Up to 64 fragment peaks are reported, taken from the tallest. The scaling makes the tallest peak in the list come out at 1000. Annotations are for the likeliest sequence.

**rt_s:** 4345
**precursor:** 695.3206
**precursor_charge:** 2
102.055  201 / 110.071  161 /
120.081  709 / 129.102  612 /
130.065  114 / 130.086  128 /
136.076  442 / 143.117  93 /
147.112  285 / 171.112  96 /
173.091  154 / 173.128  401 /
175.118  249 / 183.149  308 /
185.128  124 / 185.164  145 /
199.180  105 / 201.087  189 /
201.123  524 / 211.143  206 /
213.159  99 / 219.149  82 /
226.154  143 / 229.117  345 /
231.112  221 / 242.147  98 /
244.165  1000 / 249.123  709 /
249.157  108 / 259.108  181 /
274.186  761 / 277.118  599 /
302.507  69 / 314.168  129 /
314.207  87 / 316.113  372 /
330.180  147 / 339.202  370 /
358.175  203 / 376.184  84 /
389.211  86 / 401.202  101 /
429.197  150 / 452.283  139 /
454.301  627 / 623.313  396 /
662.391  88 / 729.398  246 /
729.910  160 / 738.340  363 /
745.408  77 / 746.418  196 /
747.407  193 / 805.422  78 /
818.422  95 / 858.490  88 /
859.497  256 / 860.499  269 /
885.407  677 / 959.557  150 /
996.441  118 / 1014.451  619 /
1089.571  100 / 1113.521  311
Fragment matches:
175.118 y_1
274.186 y_2
389.211 y_3
623.313 y_5
738.340 y_6
885.407 y_7
1014.451 y_8
1113.521 y_9
277.118 b_2
376.184 b_3
996.441 y_8-H2O
259.108 b_2-H2O
358.175 b_3-H2O
102.055 a_1
249.123 a_2
201.123 int(VE-CO)
229.117 int(VE)
120.081 imm F
136.076 imm Y
Candidate sequences:
#1 EFVEFDYADVR, probability 99%
Molecular formula: C64H88N14O21
Monoisotopic mass: 1388.6248 Da
Share of listed intensity explained: 46%
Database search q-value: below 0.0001
Protein: CHK kinase-like domain-containing protein (100121934, A0A7M7G6M3)
Position in protein: 33-43
Observed mass: 1388.627 Da
Order taken from the database: E1-F2, Y7-A8

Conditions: Source species: Nasonia vitripennis. The proteins were cleaved with trypsin. The data come from Q Exactive HF.